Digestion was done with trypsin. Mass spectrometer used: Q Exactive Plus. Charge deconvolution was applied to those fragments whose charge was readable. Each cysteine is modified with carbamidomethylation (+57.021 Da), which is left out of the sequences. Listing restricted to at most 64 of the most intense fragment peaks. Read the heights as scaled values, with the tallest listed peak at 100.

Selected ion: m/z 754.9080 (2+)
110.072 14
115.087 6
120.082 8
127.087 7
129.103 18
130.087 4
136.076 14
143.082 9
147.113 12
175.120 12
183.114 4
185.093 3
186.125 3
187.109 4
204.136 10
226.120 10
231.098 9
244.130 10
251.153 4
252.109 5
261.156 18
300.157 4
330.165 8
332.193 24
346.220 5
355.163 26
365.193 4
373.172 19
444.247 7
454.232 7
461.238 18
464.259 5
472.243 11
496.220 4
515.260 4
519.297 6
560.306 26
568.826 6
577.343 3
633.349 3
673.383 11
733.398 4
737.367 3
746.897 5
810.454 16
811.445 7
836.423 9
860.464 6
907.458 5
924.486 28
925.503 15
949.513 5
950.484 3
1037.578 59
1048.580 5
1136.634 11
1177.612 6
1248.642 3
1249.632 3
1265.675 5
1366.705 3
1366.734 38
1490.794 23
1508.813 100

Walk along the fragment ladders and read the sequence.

The precursor sits at m/z 754.9080 with charge 2+, so the neutral mass is 1507.801 Da.

Stepping through the y ions from the C-terminus, beginning from water plus a proton (19.018):
y1 147.113: +128.095 = K
y2 204.136: +57.023 = G
y3 261.156: +57.020 = G
y4 332.193: +71.037 = A
y5 461.238: +129.045 = E
y6 560.306: +99.068 = V
y7 673.383: +113.077 = L/I
y8 810.454: +137.071 = H
y9 924.486: +114.032 = N
y10 1037.578: +113.092 = L/I
y11 1136.634: +99.056 = V
y12 1265.675: +129.041 = E
y13 1366.734: +101.059 = T
Going from the last y ion to the whole peptide (MH+): 142.07 = perhaps A + A

b ions: N-terminus first, starting mass one proton (1.007):
b2 143.082: +142.075 = perhaps A + A
b3 244.130: +101.048 = T
b4 373.172: +129.042 = E
b5 472.243: +99.071 = V
b(n) 836.423: +364.180 = unidentified residues
b(n) 949.513: +113.090 = L/I
b(n) 1048.580: +99.067 = V
b(n) 1177.612: +129.032 = E

Reading, N- to C-terminus: <gap 142.075>TEVLNHLVEAGGK (unresolved stretches are given as masses). L stands for leucine or isoleucine, which have the same mass.

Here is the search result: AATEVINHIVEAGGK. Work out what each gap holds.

- AA: calculated 142.074, observed 142.075
Whole peptide: calculated 1507.799 Da, measured 1507.801.

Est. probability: 99%
Peak identities: 147.113 [y1], 204.136 [y2], 261.156 [y3], 332.193 [y4], 461.238 [y5], 560.306 [y6], 673.383 [y7], 810.454 [y8], 924.486 [y9], 1037.578 [y10], 519.297 [y10^2], 1136.634 [y11], 568.826 [y11^2], 1265.675 [y12], 633.349 [y12^2], 1366.734 [y13], 143.082 [b2], 244.130 [b3], 373.172 [b4], 472.243 [b5], 836.423 [b8], 949.513 [b9], 1048.580 [b10], 1177.612 [b11], 129.103 [y1-H2O], 130.087 [y1-NH3], 186.125 [y2-H2O], 187.109 [y2-NH3], 907.458 [y9-NH3], 226.120 [b3-H2O], 355.163 [b4-H2O], 454.232 [b5-H2O], 115.087 [a2], 444.247 [a5], 1508.813 [precursor], 231.098 [TE internal], 251.153 [HI internal], 252.109 [NH internal], 300.157 [VEA internal], 330.165 [TEV internal], 365.193 [INH internal], 110.072 [Imm-H]